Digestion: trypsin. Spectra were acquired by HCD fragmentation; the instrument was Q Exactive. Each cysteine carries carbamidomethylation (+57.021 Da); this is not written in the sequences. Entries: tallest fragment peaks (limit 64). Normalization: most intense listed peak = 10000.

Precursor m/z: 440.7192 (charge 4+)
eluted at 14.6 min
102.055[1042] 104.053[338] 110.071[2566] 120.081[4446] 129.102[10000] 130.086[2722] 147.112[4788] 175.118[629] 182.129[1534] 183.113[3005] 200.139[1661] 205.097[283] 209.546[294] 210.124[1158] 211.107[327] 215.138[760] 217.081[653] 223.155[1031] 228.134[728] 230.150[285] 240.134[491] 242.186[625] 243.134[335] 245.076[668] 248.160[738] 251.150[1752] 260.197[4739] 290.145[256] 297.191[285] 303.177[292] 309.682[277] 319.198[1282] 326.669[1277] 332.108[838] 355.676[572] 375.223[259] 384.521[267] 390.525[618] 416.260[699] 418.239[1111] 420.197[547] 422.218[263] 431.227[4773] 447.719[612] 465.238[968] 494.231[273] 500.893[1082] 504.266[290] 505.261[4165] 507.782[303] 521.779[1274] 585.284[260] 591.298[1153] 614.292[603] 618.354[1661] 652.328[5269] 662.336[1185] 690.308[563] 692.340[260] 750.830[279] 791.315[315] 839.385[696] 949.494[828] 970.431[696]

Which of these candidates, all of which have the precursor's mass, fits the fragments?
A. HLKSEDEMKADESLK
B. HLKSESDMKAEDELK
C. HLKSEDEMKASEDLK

Chosen: C (HLKSEDEMKASEDLK). Matched b and y ion counts: 13 for A, 6 for B and 15 for C.

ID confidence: 0.99
Fragment assignments: 102.055 [immonium E], 104.053 [immonium M], 110.071 [immonium H], 129.102 [y(1)-H2O], 130.086 [y(1)-NH3], 147.112 [y(1)], 223.155 [a(2)], 242.186 [y(2)-H2O], 251.150 [b(2)], 260.197 [y(2)], 332.108 [int SED], 355.676 [b(6)++], 375.223 [y(3)], 390.525 [b(10)+++], 420.197 [b(7)++], 500.893 [b(13)+++], 504.266 [y(4)], 585.284 [b(10)++], 591.298 [y(5)], 662.336 [y(6)], 692.340 [b(6)-H2O], 750.830 [b(13)++], 839.385 [b(7)], 970.431 [b(8)]